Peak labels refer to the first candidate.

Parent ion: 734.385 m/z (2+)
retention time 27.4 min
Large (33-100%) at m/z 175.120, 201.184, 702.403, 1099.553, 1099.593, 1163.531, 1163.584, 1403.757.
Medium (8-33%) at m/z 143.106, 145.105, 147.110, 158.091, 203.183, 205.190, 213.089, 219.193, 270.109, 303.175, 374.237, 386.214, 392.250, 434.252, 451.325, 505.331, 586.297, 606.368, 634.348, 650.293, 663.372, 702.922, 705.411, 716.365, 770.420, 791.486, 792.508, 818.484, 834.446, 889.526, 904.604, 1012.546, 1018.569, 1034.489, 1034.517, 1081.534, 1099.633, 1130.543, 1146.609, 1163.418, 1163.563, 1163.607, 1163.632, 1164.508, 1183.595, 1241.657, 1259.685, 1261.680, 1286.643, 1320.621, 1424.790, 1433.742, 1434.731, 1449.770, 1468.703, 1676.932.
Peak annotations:
175.120 y1
650.293 y5
392.250 b1
505.331 b2
705.411 b4
818.484 b5
889.526 b6
1018.569 b7
1146.609 b8
158.091 y1-NH3
386.214 y3-CH4SO
586.297 y5-CH4SO
770.420 y7-CH4SO
1012.546 y9-CH4SO
606.368 a3
Hits:
1. [iTRAQ8plex]-SLEAIAEQM[Oxidation]R | 90%
Modified residues: an iTRAQ 8-plex tag on the N-terminus and oxidation on M9
Calculated mass: 1466.7706 Da
Intensity explained: 18%
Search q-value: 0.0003
Source protein: ATP-dependent 6-phosphofructokinase (PFKP, A0ABI7YTJ9)
Location: 619-628
Taxon: Felis catus
Neutral mass: 1466.755 Da

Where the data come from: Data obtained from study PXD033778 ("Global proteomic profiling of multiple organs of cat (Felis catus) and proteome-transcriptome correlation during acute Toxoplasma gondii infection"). Species: Felis catus. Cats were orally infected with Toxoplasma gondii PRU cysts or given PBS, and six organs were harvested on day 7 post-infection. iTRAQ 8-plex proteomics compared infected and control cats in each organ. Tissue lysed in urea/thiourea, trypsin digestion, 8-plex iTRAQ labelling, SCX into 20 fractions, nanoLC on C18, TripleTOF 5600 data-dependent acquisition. The sample: time: 7 days post-infection. Proteins were cut into peptides with trypsin. Source instrument: TripleTOF 5600.